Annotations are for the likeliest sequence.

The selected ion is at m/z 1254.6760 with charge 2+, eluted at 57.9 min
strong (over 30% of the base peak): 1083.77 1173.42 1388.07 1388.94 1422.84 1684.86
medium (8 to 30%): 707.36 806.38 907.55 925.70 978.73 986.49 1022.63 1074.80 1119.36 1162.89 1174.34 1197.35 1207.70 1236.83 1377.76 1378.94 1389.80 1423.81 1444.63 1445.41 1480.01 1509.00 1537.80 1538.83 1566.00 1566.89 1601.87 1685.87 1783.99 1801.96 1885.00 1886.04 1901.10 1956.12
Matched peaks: 707.36 -> y6 or b8-18; 806.38 -> y7 or b9-18; 907.55 -> y8; 978.73 -> y18(2+); 1022.63 -> y9; 1074.80 -> y20-18(2+); 1083.77 -> y20(2+); 1119.36 -> y21(2+); 1162.89 -> y22(2+); 1207.70 -> y11; 1422.84 -> y13; 1423.81 -> y13 13C; 1537.80 -> y14; 1538.83 -> y14 13C; 1601.87 -> b16; 1684.86 -> y15; 1783.99 -> y16; 1801.96 -> b18; 1885.00 -> y17; 1886.04 -> y17 13C; 1901.10 -> b19; 1956.12 -> y18
Likeliest peptide: AISAPLATVFDNTGKDTVVQFSVK (confidence 0.99)
Calculated monoisotopic mass: 2507.3272 Da | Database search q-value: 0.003 | Protein match: Calreticulin (Q9STD3) | Location: 76-99 | Neutral mass: 2507.337 Da | Order taken from the database: A1-I2, P5-L6, N12-T13, G14-K15, T17-V18, Q20-K24

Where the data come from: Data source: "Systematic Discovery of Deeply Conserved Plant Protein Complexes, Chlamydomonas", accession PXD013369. Origin (species): Chlamydomonas reinhardtii. The sample: run type: fraction series; material: whole cells; fraction: 50. Protease used: trypsin. Precursors were fragmented using CID. Fragments were measured at unit resolution, so match them within 0.5 m/z.